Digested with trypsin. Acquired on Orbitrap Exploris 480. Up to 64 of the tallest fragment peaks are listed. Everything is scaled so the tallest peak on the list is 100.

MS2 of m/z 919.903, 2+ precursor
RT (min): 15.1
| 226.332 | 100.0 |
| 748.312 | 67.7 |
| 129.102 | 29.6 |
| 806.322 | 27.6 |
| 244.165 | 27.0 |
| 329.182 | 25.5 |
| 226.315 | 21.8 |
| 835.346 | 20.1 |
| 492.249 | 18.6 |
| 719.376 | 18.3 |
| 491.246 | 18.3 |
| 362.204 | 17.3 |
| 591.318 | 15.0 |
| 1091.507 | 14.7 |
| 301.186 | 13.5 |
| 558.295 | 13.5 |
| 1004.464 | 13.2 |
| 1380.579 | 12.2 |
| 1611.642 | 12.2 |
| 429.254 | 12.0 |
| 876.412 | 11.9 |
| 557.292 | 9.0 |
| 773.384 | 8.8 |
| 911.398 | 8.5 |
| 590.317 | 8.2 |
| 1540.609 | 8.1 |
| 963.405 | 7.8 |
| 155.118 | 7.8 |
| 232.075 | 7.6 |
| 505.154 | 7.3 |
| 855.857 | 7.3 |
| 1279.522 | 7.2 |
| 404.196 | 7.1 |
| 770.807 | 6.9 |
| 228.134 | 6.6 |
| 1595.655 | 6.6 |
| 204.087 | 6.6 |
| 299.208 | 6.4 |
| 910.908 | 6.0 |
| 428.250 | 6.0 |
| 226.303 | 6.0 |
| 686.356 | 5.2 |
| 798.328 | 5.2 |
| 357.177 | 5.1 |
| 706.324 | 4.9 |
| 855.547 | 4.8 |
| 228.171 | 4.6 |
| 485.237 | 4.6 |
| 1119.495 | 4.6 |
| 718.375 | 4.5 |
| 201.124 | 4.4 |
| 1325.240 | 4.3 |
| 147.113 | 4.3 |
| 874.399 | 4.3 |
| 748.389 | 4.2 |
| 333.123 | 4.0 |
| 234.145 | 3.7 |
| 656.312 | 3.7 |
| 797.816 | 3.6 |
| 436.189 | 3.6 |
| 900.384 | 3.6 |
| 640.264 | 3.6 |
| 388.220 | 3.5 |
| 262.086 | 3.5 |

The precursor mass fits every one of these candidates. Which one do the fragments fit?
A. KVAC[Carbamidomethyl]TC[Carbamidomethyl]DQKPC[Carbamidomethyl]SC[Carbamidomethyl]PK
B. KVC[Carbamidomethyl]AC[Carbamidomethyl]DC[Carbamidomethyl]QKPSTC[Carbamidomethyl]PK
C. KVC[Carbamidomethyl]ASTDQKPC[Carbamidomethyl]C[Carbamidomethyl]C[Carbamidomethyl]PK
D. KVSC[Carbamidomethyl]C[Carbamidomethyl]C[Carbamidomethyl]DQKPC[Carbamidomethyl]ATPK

A fits best.

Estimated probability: 0.99
Peaks accounted for: 129.102 = y1-H2O, 147.113 = y1, 228.171 = b2, 232.075 = internal AC[Carbamidomethyl], 244.165 = y2, 262.086 = internal C[Carbamidomethyl]T, 299.208 = b3, 333.123 = internal AC[Carbamidomethyl]T, 404.196 = y3, 505.154 = internal PC[Carbamidomethyl]SC[Carbamidomethyl], 640.264 = y10++, 748.312 = y6, 770.807 = y12++, 797.816 = y13-NH3++, 798.328 = b13++, 806.322 = y13++, 835.346 = b7, 855.857 = y14++, 876.412 = y7, 910.908 = precursor-H2O++, 911.398 = precursor-NH3++, 963.405 = b8, 1004.464 = y8, 1091.507 = b9, 1119.495 = y9, 1279.522 = y10, 1380.579 = y11, 1540.609 = y12, 1595.655 = b13, 1611.642 = y13